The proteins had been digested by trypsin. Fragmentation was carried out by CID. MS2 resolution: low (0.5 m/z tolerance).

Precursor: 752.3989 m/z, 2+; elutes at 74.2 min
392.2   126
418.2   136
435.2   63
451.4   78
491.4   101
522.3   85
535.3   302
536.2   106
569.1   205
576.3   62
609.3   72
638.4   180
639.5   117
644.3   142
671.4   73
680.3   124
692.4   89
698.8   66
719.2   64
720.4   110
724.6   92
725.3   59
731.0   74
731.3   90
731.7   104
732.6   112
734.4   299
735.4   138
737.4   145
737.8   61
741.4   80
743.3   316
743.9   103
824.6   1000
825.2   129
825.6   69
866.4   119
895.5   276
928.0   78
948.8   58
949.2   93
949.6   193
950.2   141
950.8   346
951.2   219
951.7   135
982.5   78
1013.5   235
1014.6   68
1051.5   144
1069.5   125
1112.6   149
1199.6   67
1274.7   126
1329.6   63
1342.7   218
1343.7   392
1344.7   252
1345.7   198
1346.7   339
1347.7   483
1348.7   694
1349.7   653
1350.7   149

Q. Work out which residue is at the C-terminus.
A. R, arginine.

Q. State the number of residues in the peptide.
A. 10 residues.

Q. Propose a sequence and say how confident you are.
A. [TMTpro]-SVFWASSPYR
Estimated confidence: 0.99

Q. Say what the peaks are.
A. y3 = 435.2 | y4 = 522.3 | y5 = 609.3 | y6 = 680.3 | y7 = 866.4 | y8 = 1013.5 | y9 = 1112.6 | b1 = 392.2 | b2 = 491.4 | b3 = 638.4 | b4 = 824.6 | b5 = 895.5 | b6 = 982.5 | b7 = 1069.5 | b9 = 1329.6 | y3-NH3 = 418.2 | b7-H2O = 1051.5 | parent-H2O++ = 743.3 | y8 iso1 = 1014.6

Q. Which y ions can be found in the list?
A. y3, y4, y5, y6, y7, y8 and y9.

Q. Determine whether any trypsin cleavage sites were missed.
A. There are none.

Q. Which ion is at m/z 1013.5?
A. That peak, m/z 1013.5, is y8: the last 8 residues (FWASSPYR), charge 1+.